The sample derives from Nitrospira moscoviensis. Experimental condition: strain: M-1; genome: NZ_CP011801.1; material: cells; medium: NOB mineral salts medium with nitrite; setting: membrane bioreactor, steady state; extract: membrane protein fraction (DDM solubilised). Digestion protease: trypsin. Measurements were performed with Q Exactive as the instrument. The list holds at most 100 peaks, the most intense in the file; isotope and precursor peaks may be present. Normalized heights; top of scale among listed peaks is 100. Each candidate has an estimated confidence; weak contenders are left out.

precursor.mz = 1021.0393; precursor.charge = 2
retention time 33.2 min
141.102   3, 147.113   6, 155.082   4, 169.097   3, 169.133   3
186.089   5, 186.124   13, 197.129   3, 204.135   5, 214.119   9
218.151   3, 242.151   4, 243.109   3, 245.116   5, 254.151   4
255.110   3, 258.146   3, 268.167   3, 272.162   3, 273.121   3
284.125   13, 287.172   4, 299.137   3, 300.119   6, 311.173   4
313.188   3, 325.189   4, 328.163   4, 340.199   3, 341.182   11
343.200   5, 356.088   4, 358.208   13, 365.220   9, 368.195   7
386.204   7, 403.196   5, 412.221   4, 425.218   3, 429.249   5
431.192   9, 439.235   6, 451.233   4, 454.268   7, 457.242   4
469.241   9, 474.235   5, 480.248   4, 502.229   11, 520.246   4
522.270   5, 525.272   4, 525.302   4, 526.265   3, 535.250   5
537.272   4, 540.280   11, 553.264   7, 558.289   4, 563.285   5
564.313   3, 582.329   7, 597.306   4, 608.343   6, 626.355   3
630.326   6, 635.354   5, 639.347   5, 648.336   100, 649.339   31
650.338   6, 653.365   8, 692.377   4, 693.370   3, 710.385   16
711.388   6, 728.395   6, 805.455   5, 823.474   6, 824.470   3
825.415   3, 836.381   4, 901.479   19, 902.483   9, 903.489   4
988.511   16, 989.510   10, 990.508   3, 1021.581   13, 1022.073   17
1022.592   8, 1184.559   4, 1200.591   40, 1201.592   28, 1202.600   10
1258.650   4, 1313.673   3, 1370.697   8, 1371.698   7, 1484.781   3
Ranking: {"AGSGLATLGIPDSPGVPADFAK": "confident, 99%"}
Modifications: none
Chemical formula: C91H145N23O30
Precursor mass error: +5.5 ppm
Matched intensity: 69%
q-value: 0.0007
Protein: Glutamate-1-semialdehyde 2,1-aminomutase (hemL, A0A0K2GJ57)
Protein's organism: Nitrospira moscoviensis
Precursor neutral mass: 2040.064 Da
Peak identities: y1 +K 147.11; y2 +A 218.15; y3 +F 365.22; y4 +D 480.25; y6 +PA 648.34; y9 +PGV 901.48; y10 +S 988.51; y12 +PD 1200.59; y13 +I 1313.67; y14 +G 1370.70; b4 273.12; b5 +L 386.20; b6 +A 457.24; b7 +T 558.29; b9 +LG 728.40; y6-H2O 630.33; b4-H2O 255.11; b5-H2O 368.20; b6-H2O 439.24; b7-H2O 540.28; b8-H2O 653.37; b9-H2O 710.39; b10-H2O 823.47; a5 358.21; a6 429.25; internal PA-CO 141.10; internal PG 155.08; internal PA 169.10; internal VP-CO 169.13; internal VP 197.13; internal GLA 242.15; internal PGV 254.15; internal SGL 258.15; internal GIP 268.17; internal TLG 272.16; internal PAD 284.13; internal PDS 300.12; internal GVPA 325.19; internal SPGV 341.18; internal GLAT 343.20; internal PADF 431.19; internal PADFA 502.23; internal PGVPAD 537.27; internal PDSPGV 553.26; y6 13C 649.34; y6 13C2 650.34; b9-H2O 13C 711.39; y9 13C 902.48; y9 13C2 903.49; y10 13C 989.51; y10 13C2 990.51; y12 13C 1201.59; y12 13C2 1202.60; y14 13C 1371.70